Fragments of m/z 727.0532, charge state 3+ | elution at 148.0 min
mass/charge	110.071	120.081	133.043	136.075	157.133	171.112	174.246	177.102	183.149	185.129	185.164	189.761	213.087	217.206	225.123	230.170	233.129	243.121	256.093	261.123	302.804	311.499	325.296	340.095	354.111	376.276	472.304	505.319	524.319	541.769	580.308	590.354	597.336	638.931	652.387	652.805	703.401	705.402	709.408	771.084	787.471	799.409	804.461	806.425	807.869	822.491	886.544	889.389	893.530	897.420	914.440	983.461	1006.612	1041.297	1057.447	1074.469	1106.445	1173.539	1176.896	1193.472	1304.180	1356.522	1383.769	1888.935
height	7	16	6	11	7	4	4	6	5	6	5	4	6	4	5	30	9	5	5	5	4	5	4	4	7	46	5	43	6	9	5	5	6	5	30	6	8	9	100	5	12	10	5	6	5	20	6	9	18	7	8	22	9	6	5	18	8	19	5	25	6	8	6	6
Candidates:
1) QLIQGGMADC[Carbamidomethyl]VLALGFEK[TMT6plex] | 99%
Modified residues: carbamidomethylation on C10 and a TMT 6/10/11-plex tag on K18
Precursor mass error: -0.1 ppm
Intensity explained: 59%
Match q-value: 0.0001
Protein's organism: Felis catus
Observed mass: 2178.138 Da
Residues whose order the peaks leave open: Q1-G6, M7-A8
Fragment assignments: 120.08 [imm. F], 133.04 [imm. C(cam)], 157.13 [internal LA-CO], 171.11 [internal LG], 185.13 [internal LA], 225.12 [b_2-NH3], 230.17 [intact tag], 376.28 [y_1], 505.32 [y_2], 580.31 [b_6-NH3], 597.34 [b_6], 652.39 [y_3], 709.41 [y_4], 799.41 [b_8], 822.49 [y_5], 893.53 [y_6], 897.42 [b_9-NH3], 914.44 [b_9], 1006.61 [y_7], 1057.45 [b_10-NH3], 1074.47 [b_10], 1173.54 [b_11]

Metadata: Species sampled: Felis catus. Experimental condition: material: kidney medulla. The digest was prepared with trypsin. Run on Orbitrap Fusion Lumos.